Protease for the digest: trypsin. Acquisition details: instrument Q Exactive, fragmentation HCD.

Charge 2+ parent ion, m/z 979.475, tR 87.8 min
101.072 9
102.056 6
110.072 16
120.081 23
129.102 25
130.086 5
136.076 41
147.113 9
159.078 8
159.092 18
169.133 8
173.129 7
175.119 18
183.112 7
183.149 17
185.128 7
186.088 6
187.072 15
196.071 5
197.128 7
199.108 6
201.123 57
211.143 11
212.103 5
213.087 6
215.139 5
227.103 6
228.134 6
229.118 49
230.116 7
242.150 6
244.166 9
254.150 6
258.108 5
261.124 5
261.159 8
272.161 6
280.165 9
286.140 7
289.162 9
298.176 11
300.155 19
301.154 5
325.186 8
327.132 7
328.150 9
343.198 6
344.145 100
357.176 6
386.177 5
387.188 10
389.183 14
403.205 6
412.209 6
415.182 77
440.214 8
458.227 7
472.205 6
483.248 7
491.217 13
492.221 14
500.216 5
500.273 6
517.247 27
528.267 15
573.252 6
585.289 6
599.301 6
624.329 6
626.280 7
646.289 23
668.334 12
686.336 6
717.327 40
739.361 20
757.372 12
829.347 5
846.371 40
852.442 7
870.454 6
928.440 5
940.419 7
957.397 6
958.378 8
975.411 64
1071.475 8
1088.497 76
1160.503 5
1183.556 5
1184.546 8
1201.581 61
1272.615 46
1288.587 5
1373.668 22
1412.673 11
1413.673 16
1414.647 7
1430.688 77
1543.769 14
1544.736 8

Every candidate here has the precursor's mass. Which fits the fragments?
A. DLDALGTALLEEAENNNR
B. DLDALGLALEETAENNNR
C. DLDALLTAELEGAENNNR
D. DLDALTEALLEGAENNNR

Answer: A (DLDALGTALLEEAENNNR). Matched fragment ions of the b and y series: 22 for A, 14 for B, 13 for C and 12 for D.

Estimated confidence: confident, 99%
Marked peaks: b3 (344.145), b4 (415.182), y13 (1430.688), y9 (1088.497), y8 (975.411), y10 (1201.581), a2 (201.123), b2 (229.118), y11 (1272.615), y7 (846.371), y6 (717.327), y4 (517.247), y5 (646.289), y12 (1373.668), b8-H2O (739.361), internal-LDA (300.155), y1 (175.119), y13-H2O isotope (1413.673), internal-DA (187.072), b5 (528.267), y14 (1543.769), b8 (757.372), y13-H2O (1412.673), a4 (387.188), y2 (289.162), y9-NH3 (1071.475), y8-NH3 (958.378), internal-GT (159.078), y10-NH3 (1184.546), b9-H2O (852.442), internal-AL (185.128), b7 (686.336), internal-LGT-H2O (254.150), y3 (403.205), b9 (870.454), b6 (585.289), internal-DALG (357.176), a5 (500.273), internal-ALG (242.150), y8-H2O (957.397), internal-LGT (272.161), immonium E (102.056), internal-ALGT (343.198), y7-NH3 (829.347), y4-NH3 (500.216), y3-NH3 (386.177)